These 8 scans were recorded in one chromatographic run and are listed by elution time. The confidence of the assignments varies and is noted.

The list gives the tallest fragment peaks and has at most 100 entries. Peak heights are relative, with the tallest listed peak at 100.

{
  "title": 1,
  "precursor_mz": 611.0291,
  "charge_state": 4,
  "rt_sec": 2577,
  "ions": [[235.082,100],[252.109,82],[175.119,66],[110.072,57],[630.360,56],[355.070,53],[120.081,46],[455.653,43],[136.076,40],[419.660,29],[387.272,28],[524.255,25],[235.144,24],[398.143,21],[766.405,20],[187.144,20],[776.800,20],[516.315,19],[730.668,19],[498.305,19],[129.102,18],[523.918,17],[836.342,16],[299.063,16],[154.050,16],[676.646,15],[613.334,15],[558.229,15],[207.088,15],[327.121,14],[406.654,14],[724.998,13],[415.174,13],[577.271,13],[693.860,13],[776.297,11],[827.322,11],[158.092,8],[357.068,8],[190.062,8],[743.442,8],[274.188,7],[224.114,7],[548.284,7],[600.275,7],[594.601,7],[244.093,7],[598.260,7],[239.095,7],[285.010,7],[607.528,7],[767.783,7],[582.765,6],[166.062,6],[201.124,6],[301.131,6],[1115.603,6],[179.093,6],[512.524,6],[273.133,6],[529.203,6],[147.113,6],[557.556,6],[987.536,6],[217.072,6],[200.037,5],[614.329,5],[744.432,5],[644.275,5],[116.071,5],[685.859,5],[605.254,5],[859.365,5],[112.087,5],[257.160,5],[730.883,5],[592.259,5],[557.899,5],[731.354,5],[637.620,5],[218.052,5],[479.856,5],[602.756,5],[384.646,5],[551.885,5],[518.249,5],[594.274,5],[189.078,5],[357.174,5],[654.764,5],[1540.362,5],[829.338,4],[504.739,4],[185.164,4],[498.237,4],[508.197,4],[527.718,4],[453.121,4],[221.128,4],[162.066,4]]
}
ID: NHYVEGGDAGNRENFINELVR plus a potassium ion in place of a proton (+37.956 Da), site not determined
ID confidence: 90%
Close rivals: nothing close
Peak identities: 110.072 is immonium H | 112.087 is immonium R-NH3 | 120.081 is immonium F | 136.076 is immonium Y | 158.092 is y1-NH3 | 175.119 is y1 | 224.114 is a2 | 235.082 is b2-NH3 | 244.093 is int(EN) | 252.109 is b2 | 257.160 is y2-NH3 | 273.133 is int(HY-CO) | 274.188 is y2 | 301.131 is int(HY) | 357.174 is int(INE) | 387.272 is y3 | 398.143 is b7²⁺ | 415.174 is b3 | 455.653 is b8²⁺ | 479.856 is b13³⁺ | 498.305 is y4-H2O | 516.315 is y4 | 613.334 is y5-NH3 | 630.360 is y5 | 654.764 is b12²⁺ | 693.860 is y11-NH3²⁺ | 730.668 is y19³⁺ | 730.883 is y12²⁺ | 743.442 is y6 | 766.405 is y13²⁺ | 767.783 is b14-NH3²⁺ | 776.297 is b14²⁺ | 776.800 is b14²⁺ isotope | 987.536 is y8-NH3 | 1115.603 is y9-H2O

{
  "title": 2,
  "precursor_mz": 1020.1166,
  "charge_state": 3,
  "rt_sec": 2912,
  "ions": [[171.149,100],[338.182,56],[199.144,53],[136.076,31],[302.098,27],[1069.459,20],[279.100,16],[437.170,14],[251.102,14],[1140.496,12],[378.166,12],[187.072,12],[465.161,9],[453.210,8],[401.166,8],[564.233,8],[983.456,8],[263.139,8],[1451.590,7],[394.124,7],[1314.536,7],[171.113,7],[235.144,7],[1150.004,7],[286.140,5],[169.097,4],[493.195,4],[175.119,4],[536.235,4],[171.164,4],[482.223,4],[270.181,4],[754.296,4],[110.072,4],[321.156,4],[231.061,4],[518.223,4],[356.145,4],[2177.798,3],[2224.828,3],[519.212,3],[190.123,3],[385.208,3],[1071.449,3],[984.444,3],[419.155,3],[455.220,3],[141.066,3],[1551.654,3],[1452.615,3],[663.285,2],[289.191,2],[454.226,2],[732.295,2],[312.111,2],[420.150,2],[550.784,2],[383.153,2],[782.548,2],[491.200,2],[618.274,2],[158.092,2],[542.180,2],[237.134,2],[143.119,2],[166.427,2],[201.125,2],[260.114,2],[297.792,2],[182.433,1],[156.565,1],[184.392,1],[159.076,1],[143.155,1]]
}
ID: VVADDYVTDDSGTGIVHC(+71.04)APAFGEDDYR
ID confidence: 40%
Close rivals: something else (60%)
Peak identities: 110.072 is immonium H | 136.076 is immonium Y | 141.066 is int(GT-H2O) | 143.119 is int(VA-CO) | 158.092 is y1-NH3 | 159.076 is int(GT) | 169.097 is int(AP) | 171.113 is int(VA) | 171.149 is a2 | 175.119 is y1 | 187.072 is int(AD) | 199.144 is b2 | 201.125 is int(VT) | 231.061 is int(DD) | 235.144 is int(YV-CO) | 237.134 is int(VH) | 251.102 is int(DY-CO) | 263.139 is int(YV) | 270.181 is b3 | 279.100 is int(DY) | 286.140 is int(VAD) | 302.098 is int(ADD) | 312.111 is int(HC(+71.04)) | 321.156 is y2-NH3 | 338.182 is y2 | 378.166 is int(DYV) | 385.208 is b4 | 394.124 is int(DDY) | 401.166 is int(VADD) | 453.210 is y3 | 465.161 is int(ADDY) | 482.223 is b5-H2O | 493.195 is int(DDYV) | 754.296 is y6 | 1069.459 is y9 | 1140.496 is y10 | 1314.536 is y11 | 1451.590 is y12

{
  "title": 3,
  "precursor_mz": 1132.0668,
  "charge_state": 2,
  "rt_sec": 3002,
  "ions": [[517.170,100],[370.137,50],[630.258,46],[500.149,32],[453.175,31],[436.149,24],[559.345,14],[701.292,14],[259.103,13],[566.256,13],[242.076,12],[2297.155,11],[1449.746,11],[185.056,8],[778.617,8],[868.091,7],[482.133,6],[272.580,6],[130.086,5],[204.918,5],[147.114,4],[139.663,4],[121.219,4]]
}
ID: SN(-17.03)GQM(+15.99)LAINEIYEKNPTTIK
ID confidence: 40%
Close rivals: something else (60%)
Peak identities: 130.086 is y1-NH3 | 147.114 is y1 | 185.056 is b2 | 242.076 is b3 | 370.137 is b4 | 453.175 is b5-CH4SO | 500.149 is b5-NH3 | 517.170 is b5 | 559.345 is y5 | 566.256 is b6-CH4SO | 630.258 is b6 | 701.292 is b7 | 1449.746 is y12

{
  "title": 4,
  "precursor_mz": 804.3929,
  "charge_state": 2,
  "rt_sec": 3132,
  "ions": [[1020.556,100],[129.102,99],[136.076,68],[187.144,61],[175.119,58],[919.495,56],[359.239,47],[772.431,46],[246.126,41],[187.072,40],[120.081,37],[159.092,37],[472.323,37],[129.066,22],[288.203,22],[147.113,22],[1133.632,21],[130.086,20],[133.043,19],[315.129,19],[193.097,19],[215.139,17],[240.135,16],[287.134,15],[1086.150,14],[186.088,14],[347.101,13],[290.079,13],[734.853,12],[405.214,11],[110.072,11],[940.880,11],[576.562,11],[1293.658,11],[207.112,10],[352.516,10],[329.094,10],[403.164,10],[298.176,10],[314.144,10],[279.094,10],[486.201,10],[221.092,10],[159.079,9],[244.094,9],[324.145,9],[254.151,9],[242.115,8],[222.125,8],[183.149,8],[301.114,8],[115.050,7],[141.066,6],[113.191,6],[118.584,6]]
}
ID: AGGEC(+57.02)LTFD(+57.02)QLALR
ID confidence: 75%
Close rivals: something else (25%)
Peak identities: 120.081 is immonium F | 129.066 is b2 | 133.043 is immonium C(cam) | 175.119 is y1 | 186.088 is b3 | 244.094 is int(GGE) | 287.134 is a4 | 288.203 is y2 | 315.129 is b4 | 329.094 is int(GEC(+57.02)-H2O) | 347.101 is int(GEC(+57.02)) | 359.239 is y3 | 403.164 is int(EC(+57.02)L) | 472.323 is y4 | 772.431 is y6 | 919.495 is y7 | 1020.556 is y8 | 1133.632 is y9 | 1293.658 is y10

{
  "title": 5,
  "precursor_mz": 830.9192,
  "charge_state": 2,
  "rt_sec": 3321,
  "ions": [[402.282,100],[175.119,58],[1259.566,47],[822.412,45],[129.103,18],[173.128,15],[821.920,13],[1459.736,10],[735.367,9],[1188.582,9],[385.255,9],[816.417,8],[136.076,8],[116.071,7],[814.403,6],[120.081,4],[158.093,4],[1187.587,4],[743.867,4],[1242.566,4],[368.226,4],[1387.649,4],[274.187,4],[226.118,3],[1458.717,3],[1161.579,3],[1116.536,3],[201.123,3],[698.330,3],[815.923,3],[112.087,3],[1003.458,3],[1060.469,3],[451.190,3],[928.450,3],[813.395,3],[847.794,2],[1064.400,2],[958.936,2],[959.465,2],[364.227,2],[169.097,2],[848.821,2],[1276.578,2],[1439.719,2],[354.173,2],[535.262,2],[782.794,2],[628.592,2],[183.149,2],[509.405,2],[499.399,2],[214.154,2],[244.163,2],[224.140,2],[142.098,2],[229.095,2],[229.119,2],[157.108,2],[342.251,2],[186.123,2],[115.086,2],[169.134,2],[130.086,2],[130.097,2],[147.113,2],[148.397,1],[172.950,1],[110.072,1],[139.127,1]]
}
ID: no confident match

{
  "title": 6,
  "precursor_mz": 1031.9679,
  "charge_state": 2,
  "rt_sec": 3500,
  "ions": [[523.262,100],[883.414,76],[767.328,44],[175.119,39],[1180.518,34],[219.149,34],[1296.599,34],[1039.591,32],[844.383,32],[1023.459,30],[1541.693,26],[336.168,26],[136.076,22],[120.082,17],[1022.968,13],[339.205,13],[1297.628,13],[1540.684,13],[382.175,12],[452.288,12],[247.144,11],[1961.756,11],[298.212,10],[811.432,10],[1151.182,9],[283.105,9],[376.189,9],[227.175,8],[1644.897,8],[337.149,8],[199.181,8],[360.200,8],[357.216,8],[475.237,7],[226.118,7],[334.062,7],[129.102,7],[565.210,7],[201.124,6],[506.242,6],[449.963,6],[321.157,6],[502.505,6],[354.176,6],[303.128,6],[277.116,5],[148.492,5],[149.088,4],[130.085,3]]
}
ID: VFEVSLADLQGDEDNAYR, carrying a sodium ion in place of a proton (+21.982 Da) at an undetermined site
ID confidence: 35%
Close rivals: something else (65%)
Peak identities: 120.082 is immonium F | 136.076 is immonium Y | 175.119 is y1 | 201.124 is int(SL) | 219.149 is a2 | 247.144 is b2 | 277.116 is int(FE) | 321.157 is y2-NH3 | 376.189 is b3 | 506.242 is y4-NH3 | 523.262 is y4 | 767.328 is y6 | 844.383 is y15²⁺ | 883.414 is b8 | 1022.968 is prec-H2O²⁺ | 1023.459 is prec-NH3²⁺ | 1180.518 is y10 | 1296.599 is b12 | 1540.684 is b14

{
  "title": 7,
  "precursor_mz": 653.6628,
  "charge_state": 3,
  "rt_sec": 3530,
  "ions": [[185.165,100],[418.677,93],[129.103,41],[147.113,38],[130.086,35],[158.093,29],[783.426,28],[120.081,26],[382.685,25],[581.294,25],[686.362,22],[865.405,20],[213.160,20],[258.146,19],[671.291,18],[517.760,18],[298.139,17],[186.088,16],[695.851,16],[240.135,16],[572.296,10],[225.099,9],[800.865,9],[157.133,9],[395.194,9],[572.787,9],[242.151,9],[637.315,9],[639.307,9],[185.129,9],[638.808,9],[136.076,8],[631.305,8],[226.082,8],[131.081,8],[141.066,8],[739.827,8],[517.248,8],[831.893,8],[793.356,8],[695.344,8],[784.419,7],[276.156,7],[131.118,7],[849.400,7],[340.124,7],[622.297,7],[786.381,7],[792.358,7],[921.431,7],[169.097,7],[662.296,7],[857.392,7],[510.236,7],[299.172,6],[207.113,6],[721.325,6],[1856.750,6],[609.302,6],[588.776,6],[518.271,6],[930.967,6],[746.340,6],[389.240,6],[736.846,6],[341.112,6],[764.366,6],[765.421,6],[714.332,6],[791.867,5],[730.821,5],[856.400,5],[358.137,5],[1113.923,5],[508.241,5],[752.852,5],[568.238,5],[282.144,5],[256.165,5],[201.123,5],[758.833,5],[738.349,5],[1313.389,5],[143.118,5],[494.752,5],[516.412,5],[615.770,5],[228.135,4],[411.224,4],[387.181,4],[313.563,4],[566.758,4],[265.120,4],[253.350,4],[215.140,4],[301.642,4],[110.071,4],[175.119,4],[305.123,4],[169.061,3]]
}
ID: VLQNDIDLLNPPAELEK, carrying a calcium ion in place of two protons (+37.947 Da) at an undetermined site
ID confidence: 90%
Close rivals: nothing close
Peak identities: 129.103 is y1-H2O | 130.086 is y1-NH3 | 147.113 is y1 | 185.165 is a2 | 213.160 is b2 | 258.146 is y2-H2O | 276.156 is y2 | 298.139 is int(PAE) | 358.137 is int(QND) | 389.240 is y3 | 395.194 is int(PPAE) | 411.224 is int(PAEL) | 572.296 is y5-NH3 | 637.315 is int(PPAELE) | 638.808 is y11²⁺ | 639.307 is y11²⁺ isotope | 686.362 is y6 | 695.344 is y12²⁺ | 752.852 is y13²⁺ | 765.421 is y7-H2O | 783.426 is y7 | 865.405 is y15-NH3²⁺

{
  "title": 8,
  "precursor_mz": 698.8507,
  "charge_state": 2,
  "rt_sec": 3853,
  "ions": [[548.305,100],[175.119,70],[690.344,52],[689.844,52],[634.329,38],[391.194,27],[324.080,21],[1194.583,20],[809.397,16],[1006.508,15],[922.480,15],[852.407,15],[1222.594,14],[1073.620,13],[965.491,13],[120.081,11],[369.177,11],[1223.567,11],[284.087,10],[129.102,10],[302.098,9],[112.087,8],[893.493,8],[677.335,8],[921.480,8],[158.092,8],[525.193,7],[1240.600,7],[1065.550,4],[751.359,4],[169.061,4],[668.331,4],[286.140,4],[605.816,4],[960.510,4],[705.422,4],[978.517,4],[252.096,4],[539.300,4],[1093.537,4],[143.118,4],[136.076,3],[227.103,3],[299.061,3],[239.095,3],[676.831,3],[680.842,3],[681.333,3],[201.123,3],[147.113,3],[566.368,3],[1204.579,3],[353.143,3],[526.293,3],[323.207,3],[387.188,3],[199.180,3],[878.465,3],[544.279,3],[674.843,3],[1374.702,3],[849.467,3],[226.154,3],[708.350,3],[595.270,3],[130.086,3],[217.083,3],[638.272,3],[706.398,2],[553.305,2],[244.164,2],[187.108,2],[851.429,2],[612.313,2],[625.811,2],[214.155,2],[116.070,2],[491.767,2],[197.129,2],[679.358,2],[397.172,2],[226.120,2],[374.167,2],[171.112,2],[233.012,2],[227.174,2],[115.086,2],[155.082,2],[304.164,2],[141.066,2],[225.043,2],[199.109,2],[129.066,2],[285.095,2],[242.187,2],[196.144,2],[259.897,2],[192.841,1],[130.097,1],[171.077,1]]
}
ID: EGDILTLLESER plus a sodium ion in place of a proton (+21.982 Da), site not determined
ID confidence: 40%
Close rivals: something else (60%)
Peak identities: 112.087 is immonium R-NH3 | 158.092 is y1-NH3 | 169.061 is b2-H2O | 175.119 is y1 | 199.180 is int(IL-CO) | 217.083 is int(ES) | 227.174 is int(IL) | 304.164 is y2 | 324.080 is b3 | 374.167 is y3-NH3 | 391.194 is y3 | 605.816 is y10²⁺ | 625.811 is y11-NH3²⁺ | 634.329 is y11²⁺ | 689.844 is prec-H2O²⁺ | 690.344 is prec-NH3²⁺ | 978.517 is a9 | 1006.508 is b9 | 1065.550 is a10 | 1073.620 is y9 | 1093.537 is b10 | 1204.579 is b11-H2O

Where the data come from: Origin (species): Arabidopsis thaliana. Sample details: material: seedlings, 3 days old; strain: Col-0; genotype: pACTIN2::FLAG-eL18y transgenic; extract: anti-FLAG immunoprecipitate; method: in-gel digest, nanoLC-MS/MS Q Exactive. The peptides result from digestion with trypsin. Spectra were acquired by HCD fragmentation.